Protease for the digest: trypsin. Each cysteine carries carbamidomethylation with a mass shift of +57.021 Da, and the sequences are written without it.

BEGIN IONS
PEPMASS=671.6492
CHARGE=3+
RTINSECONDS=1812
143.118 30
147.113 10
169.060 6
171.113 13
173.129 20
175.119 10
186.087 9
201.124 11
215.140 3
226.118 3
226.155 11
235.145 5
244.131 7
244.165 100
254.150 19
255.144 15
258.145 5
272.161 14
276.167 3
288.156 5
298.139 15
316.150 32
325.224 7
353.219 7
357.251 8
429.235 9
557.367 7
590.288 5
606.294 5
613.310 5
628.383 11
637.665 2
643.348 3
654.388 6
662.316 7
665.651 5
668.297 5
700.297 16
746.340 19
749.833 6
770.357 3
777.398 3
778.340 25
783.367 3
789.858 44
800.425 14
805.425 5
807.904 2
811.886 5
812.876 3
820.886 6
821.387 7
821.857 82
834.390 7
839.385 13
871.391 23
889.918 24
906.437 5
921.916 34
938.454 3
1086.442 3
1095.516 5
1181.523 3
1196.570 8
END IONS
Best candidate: GITVSGVCCTSNEVAM[Oxidation]RR
Confidence: fairly confident, 90%
Other candidates: none found
Molecular formula: C78H137N27O29S3; Precursor error: +1.0 ppm; Share of listed intensity explained: 65%; Bonds covered: 8 of 17; Order taken from the database: G1-I2, C8-N12, E13-R17
Peak assignments: y1 +R at 175.119, y6 at 777.398, y11^2 at 700.297, y12^2 +V at 749.833, y13^2 +G at 778.340, y14^2 +S at 821.857, y15^2 +V at 871.391, y16^2 +T at 921.916, b2 +GI at 171.113, b3 +T at 272.161, y11-CH4SO^2 at 668.297, y13-CH4SO^2 at 746.340, y14-CH4SO^2 at 789.858, y16-CH4SO^2 at 889.918, b3-H2O at 254.150, b4-H2O at 353.219, a2 at 143.118, a3 at 244.165, precursor-H2O^3 at 665.651, internal TV-CO at 173.129, internal TV at 201.124, internal IT at 215.140, internal VSG-H2O at 226.118, internal VSG at 244.131, internal TVS at 288.156